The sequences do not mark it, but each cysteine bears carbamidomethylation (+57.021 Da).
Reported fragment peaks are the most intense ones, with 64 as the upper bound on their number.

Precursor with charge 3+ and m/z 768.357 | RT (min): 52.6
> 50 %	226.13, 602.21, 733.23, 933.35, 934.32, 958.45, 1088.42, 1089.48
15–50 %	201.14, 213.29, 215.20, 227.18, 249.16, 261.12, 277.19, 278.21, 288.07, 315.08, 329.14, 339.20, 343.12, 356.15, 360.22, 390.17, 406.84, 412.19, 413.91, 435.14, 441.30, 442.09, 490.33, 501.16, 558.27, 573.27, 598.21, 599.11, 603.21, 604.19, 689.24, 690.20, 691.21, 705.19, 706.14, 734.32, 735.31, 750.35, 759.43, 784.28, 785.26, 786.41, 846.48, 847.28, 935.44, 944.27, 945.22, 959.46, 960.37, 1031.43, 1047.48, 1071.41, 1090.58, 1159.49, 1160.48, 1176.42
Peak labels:
ion	m/z
y2	288.07
y3	435.14
b4	501.16
y4	598.21
b5	602.21
b5 13C	603.21
b6	733.23
b6 13C	734.32
y5	784.28
y6	944.27
b8	958.45
b8 13C	959.46
y7	1031.43
y8-NH3	1071.41
y8	1088.42
y8 13C	1089.48
y9	1159.49
y9 13C	1160.48
Putative peptide: RETNTMPQWAGSCWYFLR
Reliability: very strong, 99%
Calculated monoisotopic mass: 2302.0412 Da
Share of listed intensity explained: 38%
Bonds covered: 12 of 17
Order not shown by the fragments: R1-N4, P7-Q8, L17-R18

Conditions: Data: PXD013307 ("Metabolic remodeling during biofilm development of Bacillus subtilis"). Taxonomy: Bacillus subtilis subsp. subtilis NCIB 3610 = ATCC 6051 = DSM 10. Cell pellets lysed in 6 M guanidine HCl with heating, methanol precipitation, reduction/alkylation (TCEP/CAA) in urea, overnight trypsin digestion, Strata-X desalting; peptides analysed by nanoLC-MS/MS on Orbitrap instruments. Sample conditions: strain: NCIB 3610; material: pellicle biofilm cells; time: 32 h. Protein digestion was performed with trypsin. MS/MS fragmentation: HCD. Fragments were measured at unit resolution, so match them within 0.5 m/z.